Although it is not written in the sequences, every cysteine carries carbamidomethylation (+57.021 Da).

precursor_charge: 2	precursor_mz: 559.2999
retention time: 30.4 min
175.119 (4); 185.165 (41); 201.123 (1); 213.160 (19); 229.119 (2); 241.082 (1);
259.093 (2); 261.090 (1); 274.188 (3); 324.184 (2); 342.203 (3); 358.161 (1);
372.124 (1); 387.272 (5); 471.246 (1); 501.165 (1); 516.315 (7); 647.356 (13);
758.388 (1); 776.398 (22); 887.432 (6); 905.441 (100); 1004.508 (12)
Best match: LVEEMELVR (confidence 99%)
Mods: none
Molecular formula: C48H84N12O16S
Backbone bonds with an ion: 8 of 8
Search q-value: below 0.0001
From protein: Isoleucine--tRNA ligase (ileS, A0A0D8FWJ5)
Residues: 828-836
Precursor neutral mass: 1116.585 Da
Ions assigned:
* 175.119 = y1
* 185.165 = a2
* 201.123 = internal VE-CO
* 213.160 = b2
* 229.119 = internal VE
* 241.082 = internal EE-H2O
* 259.093 = internal EE
* 261.090 = internal EM
* 274.188 = y2
* 324.184 = y5++
* 342.203 = b3
* 358.161 = internal VEE
* 387.272 = y3
* 471.246 = b4
* 516.315 = y4
* 647.356 = y5
* 758.388 = y6-H2O
* 776.398 = y6
* 887.432 = y7-H2O
* 905.441 = y7
* 1004.508 = y8

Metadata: organism=Ferrimicrobium acidiphilum DSM 19497. Conditions of this sample: strain: DSM 19497; material: cells. Peptides were generated by digestion with trypsin. Instrument and fragmentation method: Orbitrap Fusion, HCD.